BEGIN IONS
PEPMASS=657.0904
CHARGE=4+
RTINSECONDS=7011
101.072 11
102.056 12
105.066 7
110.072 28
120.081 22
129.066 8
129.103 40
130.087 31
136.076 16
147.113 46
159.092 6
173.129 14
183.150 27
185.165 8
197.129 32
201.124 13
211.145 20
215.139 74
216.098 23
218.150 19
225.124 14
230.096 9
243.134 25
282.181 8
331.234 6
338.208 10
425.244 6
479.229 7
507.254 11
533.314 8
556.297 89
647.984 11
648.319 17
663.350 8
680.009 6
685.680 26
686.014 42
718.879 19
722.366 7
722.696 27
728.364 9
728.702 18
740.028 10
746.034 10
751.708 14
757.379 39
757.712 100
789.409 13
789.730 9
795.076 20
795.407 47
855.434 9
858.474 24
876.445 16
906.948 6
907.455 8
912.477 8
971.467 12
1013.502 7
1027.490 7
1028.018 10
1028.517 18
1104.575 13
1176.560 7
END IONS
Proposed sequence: ELLSQLEETRHLYHSSQNELAK (firm)
Modifications: none
Chemical formula: C113H181N33O39
Calculated monoisotopic mass: 2624.3194 Da
Precursor mass error: +5.0 ppm
Matched intensity: 67%
Cleavages seen: 14 of 21
Protein: Golgin subfamily B member 1 (GOLGB1, Q14789)
Position in protein: 2288-2309
Observed mass: 2624.332 Da
Peak annotations:
147.113: y1 +K
218.150: y2 +A
331.234: y3 +L
789.409: y7
876.445: y8 +S
1013.502: y9 +H
507.254: y9(2+)
1176.560: y10 +Y
906.948: y15(2+)
971.467: y16(2+) +E
647.984: y16(3+)
1028.018: y17(2+) +L
685.680: y17(3+)
728.364: y18(3+) +Q
757.379: y19(3+) +S
795.076: y20(3+) +L
243.134: b2 +EL
722.696: b18(3+)
129.103: y1-H2O
130.087: y1-NH3
201.124: y2-NH3
225.124: b2-H2O
338.208: b3-H2O
425.244: b4-H2O
102.056: a1
215.139: a2
216.098: internal-SQ
101.072: immonium Q
110.072: immonium H
136.076: immonium Y
648.319: y16(3+) M+1
686.014: y17(3+) M+1
728.702: y18(3+) M+1
757.712: y19(3+) M+1
795.407: y20(3+) M+1
907.455: y15(2+) M+1
1028.517: y17(2+) M+1

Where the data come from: Sample organism: Homo sapiens. Digestion protease: trypsin. The peptide ions were fragmented by HCD.